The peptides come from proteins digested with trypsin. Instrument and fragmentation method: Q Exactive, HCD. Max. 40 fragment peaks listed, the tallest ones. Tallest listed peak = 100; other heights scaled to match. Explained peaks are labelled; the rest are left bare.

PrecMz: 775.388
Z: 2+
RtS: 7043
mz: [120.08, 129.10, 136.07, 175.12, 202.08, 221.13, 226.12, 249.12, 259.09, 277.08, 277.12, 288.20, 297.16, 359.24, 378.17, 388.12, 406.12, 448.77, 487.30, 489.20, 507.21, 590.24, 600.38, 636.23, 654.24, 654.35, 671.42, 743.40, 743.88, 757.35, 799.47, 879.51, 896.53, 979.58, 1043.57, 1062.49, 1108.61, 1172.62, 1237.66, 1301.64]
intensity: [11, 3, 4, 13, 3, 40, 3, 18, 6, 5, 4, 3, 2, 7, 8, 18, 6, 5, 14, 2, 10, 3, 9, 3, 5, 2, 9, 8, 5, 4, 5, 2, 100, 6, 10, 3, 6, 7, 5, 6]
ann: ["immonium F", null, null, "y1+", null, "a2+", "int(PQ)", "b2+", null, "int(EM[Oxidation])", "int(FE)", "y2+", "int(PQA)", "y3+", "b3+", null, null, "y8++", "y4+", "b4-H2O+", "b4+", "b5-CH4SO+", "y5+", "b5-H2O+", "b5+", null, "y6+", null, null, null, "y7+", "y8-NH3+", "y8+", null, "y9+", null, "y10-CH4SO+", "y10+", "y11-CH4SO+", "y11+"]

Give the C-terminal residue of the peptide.
R (arginine).

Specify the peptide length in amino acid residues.
13 amino acid residues.

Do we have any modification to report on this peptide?
Yes, it has oxidation on M5.

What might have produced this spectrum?
TFEEM[Oxidation]PQAIQALR
Probability: 0.99

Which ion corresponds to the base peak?
The ion observed at m/z 896.53 is y8+. It represents the last 8 residues (PQAIQALR), charge 1+.

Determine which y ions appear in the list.
y1, y2, y3, y4, y5, y6, y7, y8, y9, y10 and y11.

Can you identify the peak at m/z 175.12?
The m/z 175.12 peak is y1+, meaning the last residue (R), charge 1+.